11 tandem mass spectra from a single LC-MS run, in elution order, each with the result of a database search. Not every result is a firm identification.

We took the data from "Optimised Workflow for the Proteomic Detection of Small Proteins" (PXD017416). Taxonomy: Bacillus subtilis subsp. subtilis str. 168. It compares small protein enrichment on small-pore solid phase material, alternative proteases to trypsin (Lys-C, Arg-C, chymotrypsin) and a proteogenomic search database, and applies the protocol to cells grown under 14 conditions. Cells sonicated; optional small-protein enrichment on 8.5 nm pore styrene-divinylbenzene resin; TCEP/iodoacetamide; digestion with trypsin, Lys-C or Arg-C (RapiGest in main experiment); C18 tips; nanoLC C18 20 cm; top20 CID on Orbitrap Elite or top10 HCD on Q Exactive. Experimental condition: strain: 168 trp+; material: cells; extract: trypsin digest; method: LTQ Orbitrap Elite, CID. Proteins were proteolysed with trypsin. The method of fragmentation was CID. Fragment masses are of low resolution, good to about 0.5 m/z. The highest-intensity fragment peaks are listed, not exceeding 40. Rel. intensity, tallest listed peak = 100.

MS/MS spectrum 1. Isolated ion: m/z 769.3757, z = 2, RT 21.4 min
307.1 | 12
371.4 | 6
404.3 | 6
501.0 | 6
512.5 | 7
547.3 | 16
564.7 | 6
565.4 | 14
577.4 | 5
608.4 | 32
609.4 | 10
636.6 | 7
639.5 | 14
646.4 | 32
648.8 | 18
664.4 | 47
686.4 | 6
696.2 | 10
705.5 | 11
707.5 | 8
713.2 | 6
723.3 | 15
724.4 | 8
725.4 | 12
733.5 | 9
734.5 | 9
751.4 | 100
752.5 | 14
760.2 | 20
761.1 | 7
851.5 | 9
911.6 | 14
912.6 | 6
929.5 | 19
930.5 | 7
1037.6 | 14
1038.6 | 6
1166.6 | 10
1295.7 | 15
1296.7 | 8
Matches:
1. LKEEGEKDFGPC[+57.0215]K as its M+1 isotope	99%
Molecular formula: C66H105N17O23S | Bond coverage: 9 of 12
What each peak is:
* 307.1 = y2+
* 404.3 = y3+
* 608.4 = y5+
* 723.3 = y6+
* 851.5 = y7+
* 1037.6 = y9+
* 1166.6 = y10+
* 1295.7 = y11+
* 371.4 = b3+
* 686.4 = b6+
* 929.5 = b8+
* 696.2 = b12++
* 705.5 = y6-H2O+
* 639.5 = y11-H2O++
* 911.6 = b8-H2O+
* 760.2 = prec-H2O++
* 609.4 = y5+ isotope
* 724.4 = y6+ isotope
* 930.5 = b8+ isotope
* 1038.6 = y9+ isotope
* 1296.7 = y11+ isotope

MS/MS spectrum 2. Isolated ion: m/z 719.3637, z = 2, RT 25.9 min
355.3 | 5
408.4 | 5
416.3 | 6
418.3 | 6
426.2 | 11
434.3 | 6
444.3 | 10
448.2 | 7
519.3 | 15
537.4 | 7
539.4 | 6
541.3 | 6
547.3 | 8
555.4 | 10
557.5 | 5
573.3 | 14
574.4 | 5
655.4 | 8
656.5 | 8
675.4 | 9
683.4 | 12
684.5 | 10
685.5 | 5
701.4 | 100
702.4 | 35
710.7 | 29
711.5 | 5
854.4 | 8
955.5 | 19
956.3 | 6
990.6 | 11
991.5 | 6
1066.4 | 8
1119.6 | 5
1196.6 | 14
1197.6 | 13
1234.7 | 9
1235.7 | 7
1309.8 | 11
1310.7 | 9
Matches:
1. KIIQTYQDEN[+0.9840]GK	98%
Molecular formula: C62H100N16O23 | Error: -1.3 ppm | Bond coverage: 8 of 11
What each peak is:
* 448.2 = y4+
* 854.4 = y7+
* 955.5 = y8+
* 1196.6 = y10+
* 1309.8 = y11+
* 655.4 = y11++
* 355.3 = b3+
* 990.6 = b8+
* 1119.6 = b9+
* 1234.7 = b10+
* 1066.4 = y9-NH3+
* 710.7 = prec-H2O++
* 956.3 = y8+ isotope
* 991.5 = b8+ isotope
* 1197.6 = y10+ isotope
* 1235.7 = b10+ isotope
* 1310.7 = y11+ isotope

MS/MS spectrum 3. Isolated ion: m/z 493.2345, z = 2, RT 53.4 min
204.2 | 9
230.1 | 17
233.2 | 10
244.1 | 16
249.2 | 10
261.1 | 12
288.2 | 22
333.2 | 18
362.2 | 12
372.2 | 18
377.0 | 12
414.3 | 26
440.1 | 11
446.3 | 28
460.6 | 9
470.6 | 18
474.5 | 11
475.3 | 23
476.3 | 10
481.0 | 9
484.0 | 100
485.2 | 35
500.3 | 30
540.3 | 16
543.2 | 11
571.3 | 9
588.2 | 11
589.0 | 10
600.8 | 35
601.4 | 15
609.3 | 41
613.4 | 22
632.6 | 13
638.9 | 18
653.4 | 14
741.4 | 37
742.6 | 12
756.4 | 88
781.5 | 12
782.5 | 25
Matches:
1. [+57.0215]-GDFYIEGK	70%
2. none of these	30%
What each peak is:
* 204.2 = y2+
* 333.2 = y3+
* 446.3 = y4+
* 609.3 = y5+
* 756.4 = y6+
* 230.1 = b2+
* 377.0 = b3+
* 540.3 = b4+
* 653.4 = b5+
* 782.5 = b6+
* 484.0 = prec-H2O++

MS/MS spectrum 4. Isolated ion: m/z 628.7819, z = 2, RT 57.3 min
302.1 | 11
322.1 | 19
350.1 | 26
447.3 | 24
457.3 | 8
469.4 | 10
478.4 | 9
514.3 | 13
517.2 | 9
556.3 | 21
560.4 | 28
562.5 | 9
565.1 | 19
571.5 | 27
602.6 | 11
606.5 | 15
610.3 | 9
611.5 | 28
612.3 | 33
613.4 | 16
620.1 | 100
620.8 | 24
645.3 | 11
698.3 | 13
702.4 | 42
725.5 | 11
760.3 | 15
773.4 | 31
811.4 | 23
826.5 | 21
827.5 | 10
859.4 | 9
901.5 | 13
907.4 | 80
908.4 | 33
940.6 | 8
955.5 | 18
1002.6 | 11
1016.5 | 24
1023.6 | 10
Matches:
1. [+57.0215]-YEFDQDVQR	65%
2. YE[+57.0215]FDQDVQR	5%
3. none of these	30%
Positional isomers that this scan does not fully resolve.
What each peak is (top candidate):
* 517.2 = y4+
* 645.3 = y5+
* 760.3 = y6+
* 907.4 = y7+
* 350.1 = b2+
* 612.3 = b4+
* 322.1 = a2+
* 469.4 = a3+
* 620.1 = prec-H2O++
* 613.4 = b4+ isotope
* 908.4 = y7+ isotope

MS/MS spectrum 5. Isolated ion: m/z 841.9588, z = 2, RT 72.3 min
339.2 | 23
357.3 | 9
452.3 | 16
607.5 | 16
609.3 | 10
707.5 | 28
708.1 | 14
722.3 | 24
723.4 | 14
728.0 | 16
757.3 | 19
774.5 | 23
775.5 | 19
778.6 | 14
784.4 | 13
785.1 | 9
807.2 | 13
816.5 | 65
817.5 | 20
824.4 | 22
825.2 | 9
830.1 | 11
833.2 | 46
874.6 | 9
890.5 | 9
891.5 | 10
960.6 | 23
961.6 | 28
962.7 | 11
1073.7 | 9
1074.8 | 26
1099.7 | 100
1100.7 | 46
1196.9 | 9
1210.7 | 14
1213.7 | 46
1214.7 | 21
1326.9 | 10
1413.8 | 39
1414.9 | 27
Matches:
1. [+57.0215]-IVSINPADKEEVVGR	35%
2. none of these	65%
What each peak is:
* 816.5 = y7+
* 1099.7 = y10+
* 1213.7 = y11+
* 607.5 = y11++
* 1326.9 = y12+
* 1413.8 = y13+
* 707.5 = y13++
* 757.3 = y14++
* 357.3 = b3+
* 339.2 = b3-H2O+
* 452.3 = b4-H2O+
* 833.2 = prec-H2O++
* 817.5 = y7+ isotope
* 1100.7 = y10+ isotope
* 1214.7 = y11+ isotope
* 1414.9 = y13+ isotope

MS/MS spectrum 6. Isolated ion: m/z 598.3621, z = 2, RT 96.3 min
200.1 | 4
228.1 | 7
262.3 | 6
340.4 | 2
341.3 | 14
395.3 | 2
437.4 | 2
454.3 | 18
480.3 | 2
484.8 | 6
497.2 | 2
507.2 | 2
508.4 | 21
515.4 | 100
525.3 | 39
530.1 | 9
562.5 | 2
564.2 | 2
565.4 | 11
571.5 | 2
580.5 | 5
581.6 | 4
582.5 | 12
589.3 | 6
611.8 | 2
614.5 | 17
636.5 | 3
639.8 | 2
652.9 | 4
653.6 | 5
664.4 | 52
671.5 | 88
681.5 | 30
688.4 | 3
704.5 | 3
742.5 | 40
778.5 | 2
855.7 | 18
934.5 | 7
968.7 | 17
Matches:
1. [+57.0215]-GILLAGVPGVSR	65%
2. none of these	35%
What each peak is:
* 262.3 = y2+
* 515.4 = y5+
* 614.5 = y6+
* 671.5 = y7+
* 742.5 = y8+
* 855.7 = y9+
* 968.7 = y10+
* 484.8 = y10++
* 228.1 = b2+
* 341.3 = b3+
* 454.3 = b4+
* 525.3 = b5+
* 582.5 = b6+
* 681.5 = b7+
* 778.5 = b8+
* 934.5 = b10+
* 508.4 = b5-NH3+
* 200.1 = a2+

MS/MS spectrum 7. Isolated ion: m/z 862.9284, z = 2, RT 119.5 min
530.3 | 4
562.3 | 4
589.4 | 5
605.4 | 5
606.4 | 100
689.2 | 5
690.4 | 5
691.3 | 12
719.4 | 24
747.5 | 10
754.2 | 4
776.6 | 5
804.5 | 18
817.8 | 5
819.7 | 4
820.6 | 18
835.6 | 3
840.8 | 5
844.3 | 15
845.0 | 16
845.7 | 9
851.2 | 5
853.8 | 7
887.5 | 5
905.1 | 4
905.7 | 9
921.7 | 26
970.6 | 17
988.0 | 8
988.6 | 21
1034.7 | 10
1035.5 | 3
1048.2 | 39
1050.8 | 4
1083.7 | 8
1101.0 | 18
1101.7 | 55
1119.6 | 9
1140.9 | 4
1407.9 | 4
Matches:
1. [+57.0215]-FIDEEITTLPNGYR	70%
2. none of these	30%
What each peak is:
* 606.4 = y5+
* 719.4 = y6+
* 820.6 = y7+
* 921.7 = y8+
* 1034.7 = y9+
* 1407.9 = y12+
* 562.3 = b4+
* 691.3 = b5+
* 804.5 = b6+
* 905.7 = b7+
* 1119.6 = b9+
* 589.4 = y5-NH3+
* 887.5 = b7-H2O+
* 988.6 = b8-H2O+
* 1101.7 = b9-H2O+
* 776.6 = a6+

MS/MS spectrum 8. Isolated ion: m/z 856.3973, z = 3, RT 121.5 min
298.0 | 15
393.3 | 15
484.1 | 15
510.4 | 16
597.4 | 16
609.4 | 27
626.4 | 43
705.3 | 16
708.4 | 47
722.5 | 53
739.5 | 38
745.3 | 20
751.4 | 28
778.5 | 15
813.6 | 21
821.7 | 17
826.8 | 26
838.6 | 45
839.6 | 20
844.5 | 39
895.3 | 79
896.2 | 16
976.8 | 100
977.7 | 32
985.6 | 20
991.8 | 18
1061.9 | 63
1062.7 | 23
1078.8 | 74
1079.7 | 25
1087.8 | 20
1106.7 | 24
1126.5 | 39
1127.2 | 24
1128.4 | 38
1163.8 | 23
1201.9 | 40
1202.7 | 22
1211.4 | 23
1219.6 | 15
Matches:
1. EWEGLYHEIFN[+0.9840]EPEREDVFK	60%
2. none of these	40%
What each peak is:
* 393.3 = y3+
* 510.4 = y8++
* 826.8 = y13++
* 895.3 = y14++
* 976.8 = y15++
* 1061.9 = y17++
* 708.4 = y17+++
* 1126.5 = y18++
* 751.4 = y18+++
* 1219.6 = y19++
* 813.6 = y19+++
* 778.5 = b6+
* 1087.8 = b17++
* 298.0 = b2-H2O+
* 484.1 = b4-H2O+
* 597.4 = y14+++ or b5-H2O+

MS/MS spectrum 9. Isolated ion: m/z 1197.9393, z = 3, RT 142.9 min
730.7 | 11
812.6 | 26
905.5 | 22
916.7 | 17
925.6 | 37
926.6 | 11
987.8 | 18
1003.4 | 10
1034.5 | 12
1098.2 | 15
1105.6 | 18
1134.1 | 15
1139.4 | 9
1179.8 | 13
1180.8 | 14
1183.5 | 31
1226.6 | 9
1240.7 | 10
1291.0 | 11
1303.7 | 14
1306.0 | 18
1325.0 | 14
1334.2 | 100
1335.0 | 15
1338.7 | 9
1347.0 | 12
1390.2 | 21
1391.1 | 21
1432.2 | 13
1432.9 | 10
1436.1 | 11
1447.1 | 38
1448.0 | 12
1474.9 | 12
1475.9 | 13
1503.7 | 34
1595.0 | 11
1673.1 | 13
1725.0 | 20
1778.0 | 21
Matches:
1. KDENVLLIGEDVAGGAAVDHLQ[+0.9840]DDEAWGGVLGVTK	45%
2. KDENVLLIGEDVAGGAAVDHLQDDEAWGGVLGVTK as its M+1 isotope	25%
3. none of these	30%
A deamidated peptide is hard to tell from a heavier isotope of the unmodified one.
What each peak is (top candidate):
* 730.7 = y8+
* 916.7 = y9+
* 987.8 = y10+
* 1475.9 = y14+
* 1134.1 = y23++
* 1183.5 = y24++
* 1306.0 = y26++
* 1334.2 = y27++
* 1391.1 = y28++
* 1447.1 = y29++
* 1503.7 = y30++
* 812.6 = b7+
* 925.6 = b8+
* 1338.7 = b26++
* 1432.2 = b27++
* 1595.0 = b31++
* 1673.1 = b33++
* 926.6 = b8+ isotope

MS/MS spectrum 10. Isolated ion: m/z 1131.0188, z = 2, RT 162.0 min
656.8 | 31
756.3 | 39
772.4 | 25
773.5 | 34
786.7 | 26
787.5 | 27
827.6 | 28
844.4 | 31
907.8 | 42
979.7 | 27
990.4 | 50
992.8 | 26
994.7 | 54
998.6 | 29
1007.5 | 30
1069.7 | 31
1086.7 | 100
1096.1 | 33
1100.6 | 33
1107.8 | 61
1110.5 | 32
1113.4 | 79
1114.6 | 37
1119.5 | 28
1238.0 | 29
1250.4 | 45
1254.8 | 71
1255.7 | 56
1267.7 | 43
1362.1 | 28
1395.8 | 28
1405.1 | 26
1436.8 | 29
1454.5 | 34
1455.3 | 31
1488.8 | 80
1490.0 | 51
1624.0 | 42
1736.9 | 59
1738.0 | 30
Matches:
1. [+57.0215]-SNDENGVAYFIDQLLSGQYA	35%
2. none of these	65%
What each peak is:
* 994.7 = y9+
* 1107.8 = y10+
* 1254.8 = y11+
* 1488.8 = y13+
* 773.5 = b7+
* 844.4 = b8+
* 1007.5 = b9+
* 1267.7 = b11+
* 1624.0 = b14+
* 1736.9 = b15+
* 756.3 = b7-NH3+
* 827.6 = b8-NH3+
* 990.4 = b9-NH3+
* 979.7 = a9+
* 1255.7 = y11+ isotope
* 1738.0 = b15+ isotope

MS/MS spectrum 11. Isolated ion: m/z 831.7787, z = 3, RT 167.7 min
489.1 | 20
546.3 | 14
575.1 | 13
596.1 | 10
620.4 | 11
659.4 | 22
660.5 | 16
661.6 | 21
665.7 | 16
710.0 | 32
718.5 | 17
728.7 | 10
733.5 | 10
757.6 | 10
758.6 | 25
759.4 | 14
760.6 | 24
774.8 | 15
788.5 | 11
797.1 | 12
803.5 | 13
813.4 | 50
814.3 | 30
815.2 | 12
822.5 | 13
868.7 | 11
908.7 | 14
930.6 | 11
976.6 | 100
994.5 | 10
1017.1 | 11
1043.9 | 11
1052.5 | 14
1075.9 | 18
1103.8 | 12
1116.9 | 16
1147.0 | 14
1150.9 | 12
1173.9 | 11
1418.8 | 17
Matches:
1. [+26.0157]-IADYGIVGDLFEVVPLLTEEFK	40%
2. none of these	60%
What each peak is:
* 976.6 = y8+
* 868.7 = y15++
* 546.3 = b5+
* 659.4 = b6+
* 758.6 = b7+
* 930.6 = b9+
* 596.1 = b11++
* 1418.8 = b13+
* 710.0 = b13++
* 1075.9 = y19-H2O++ or y9+